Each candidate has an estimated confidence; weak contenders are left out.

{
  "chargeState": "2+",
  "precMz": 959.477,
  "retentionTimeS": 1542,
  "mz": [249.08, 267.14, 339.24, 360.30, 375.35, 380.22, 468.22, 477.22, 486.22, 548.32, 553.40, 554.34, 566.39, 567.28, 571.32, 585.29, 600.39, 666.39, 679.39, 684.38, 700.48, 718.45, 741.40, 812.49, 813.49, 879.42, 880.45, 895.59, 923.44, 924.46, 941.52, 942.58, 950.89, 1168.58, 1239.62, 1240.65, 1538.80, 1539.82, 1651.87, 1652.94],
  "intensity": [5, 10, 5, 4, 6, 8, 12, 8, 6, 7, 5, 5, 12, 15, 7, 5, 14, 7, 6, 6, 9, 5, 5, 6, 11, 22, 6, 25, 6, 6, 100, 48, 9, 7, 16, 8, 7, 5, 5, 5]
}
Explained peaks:
1239.62 y12+
566.39 b5+
267.14 b2+
1240.65 y12+ isotope
477.22 b4-H2O+
548.32 b5-H2O+
1538.80 y15+
1168.58 y11+
812.49 y8+
679.39 b6+
923.44 y9-NH3+
1539.82 y15+ isotope
1652.94 y16+ isotope
249.08 b2-H2O+
741.40 y7+
585.29 y11++
1651.87 y16+
ID: EHLDAIANNQASAGEIHK
P(correct): 0.90
Elemental formula: C80H128N26O29
Calculated mass: 1916.9341 Da
Share of listed intensity explained: 26%
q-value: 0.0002

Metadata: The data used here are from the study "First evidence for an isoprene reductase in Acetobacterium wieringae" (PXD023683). Recorded for this sample: organism: enrichment culture (Acetobacterium wieringae and Comamonas sp.); material: cells; medium: H2/bicarbonate minimal medium; treatment: no isoprene; time: 10 days. The protein sample was treated with trypsin for digestion. Note that the data were acquired on Orbitrap Fusion Lumos with HCD fragmentation. Fragments were measured at unit resolution, so match them within 0.5 m/z.